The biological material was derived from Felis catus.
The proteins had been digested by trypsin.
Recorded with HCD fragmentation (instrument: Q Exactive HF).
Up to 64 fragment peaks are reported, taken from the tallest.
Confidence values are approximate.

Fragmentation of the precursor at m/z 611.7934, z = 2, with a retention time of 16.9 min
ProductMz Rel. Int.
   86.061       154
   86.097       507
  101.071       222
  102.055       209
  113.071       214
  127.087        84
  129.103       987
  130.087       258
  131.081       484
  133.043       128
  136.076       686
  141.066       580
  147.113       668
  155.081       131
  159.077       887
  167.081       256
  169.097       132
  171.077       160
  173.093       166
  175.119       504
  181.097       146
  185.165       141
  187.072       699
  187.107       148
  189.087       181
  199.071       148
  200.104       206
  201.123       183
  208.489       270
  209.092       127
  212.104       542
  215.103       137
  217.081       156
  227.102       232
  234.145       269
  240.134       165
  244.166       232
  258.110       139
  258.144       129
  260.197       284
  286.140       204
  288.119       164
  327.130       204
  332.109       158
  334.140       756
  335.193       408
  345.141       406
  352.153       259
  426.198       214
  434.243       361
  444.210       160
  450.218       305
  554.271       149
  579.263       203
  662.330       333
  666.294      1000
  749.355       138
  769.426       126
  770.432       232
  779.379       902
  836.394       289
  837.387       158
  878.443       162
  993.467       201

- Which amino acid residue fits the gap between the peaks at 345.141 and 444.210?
  Gap: 99.069 | Match: valine (V) | Residue mass: 99.068

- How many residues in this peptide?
  It contains 12 residues.

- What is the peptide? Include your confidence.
  GTADVISEDTSK
Certainty: near certain, 99%
Also possible: nothing close

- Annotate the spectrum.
  86.10 imm(L/I) | 102.06 imm(E) | 129.10 y_1-H2O | 130.09 y_1-NH3 | 131.08 a_2 | 141.07 b_2-H2O | 147.11 y_1 | 155.08 int. TA-H2O | 159.08 b_2 | 171.08 int. TS-H2O | 173.09 int. TA | 187.11 int. DV-CO | 189.09 int. TS | 199.07 int. SE-H2O | 201.12 int. IS | 212.10 b_3-H2O | 215.10 int. DV | 217.08 int. SE | 234.15 y_2 | 286.14 int. ADV | 288.12 int. TAD | 327.13 b_4-H2O | 332.11 int. SED | 335.19 y_3 | 345.14 b_4 | 426.20 b_5-H2O | 444.21 b_5 | 450.22 y_4 | 579.26 y_5 | 666.29 y_6 | 779.38 y_7 | 878.44 y_8 | 993.47 y_9
Looks chimeric with: DAAQSSPAFGDR (2+, m/z 611.28): 175.12 y_1 | 187.07 b_2 | 258.11 b_3 | 662.33 y_6 | 749.36 y_7 | 836.39 y_8